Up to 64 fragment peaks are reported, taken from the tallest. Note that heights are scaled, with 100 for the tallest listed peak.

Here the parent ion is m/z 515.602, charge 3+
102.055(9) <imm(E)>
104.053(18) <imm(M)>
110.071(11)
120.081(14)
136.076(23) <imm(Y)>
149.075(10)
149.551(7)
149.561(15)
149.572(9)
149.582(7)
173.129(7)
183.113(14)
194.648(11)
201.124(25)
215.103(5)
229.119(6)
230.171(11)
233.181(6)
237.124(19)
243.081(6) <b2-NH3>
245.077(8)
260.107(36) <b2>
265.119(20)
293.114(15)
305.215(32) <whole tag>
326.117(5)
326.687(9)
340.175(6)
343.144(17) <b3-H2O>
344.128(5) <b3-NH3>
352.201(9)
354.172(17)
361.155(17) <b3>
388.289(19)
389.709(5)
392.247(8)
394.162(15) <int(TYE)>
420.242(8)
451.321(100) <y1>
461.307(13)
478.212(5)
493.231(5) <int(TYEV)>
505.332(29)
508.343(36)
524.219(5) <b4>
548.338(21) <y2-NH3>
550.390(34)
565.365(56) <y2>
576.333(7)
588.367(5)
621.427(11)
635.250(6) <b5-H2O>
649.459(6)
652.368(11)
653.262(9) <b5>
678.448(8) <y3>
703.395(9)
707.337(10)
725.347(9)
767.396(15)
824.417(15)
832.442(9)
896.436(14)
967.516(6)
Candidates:
* MQTYEVDLNK[+304.2071], probability 99%
PTMs: a TMTpro tag on K10; Calculated mass: 1543.7877 Da; Share of listed intensity explained: 41%; Bond coverage: 7 of 9; Organism: Mus musculus; Residues the ladder does not order: M1-Q2, V6-D7

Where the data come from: The origin of the sample is Mus musculus. Proteins were digested with trypsin. Fragmentation was carried out by HCD, with Orbitrap Fusion as the instrument.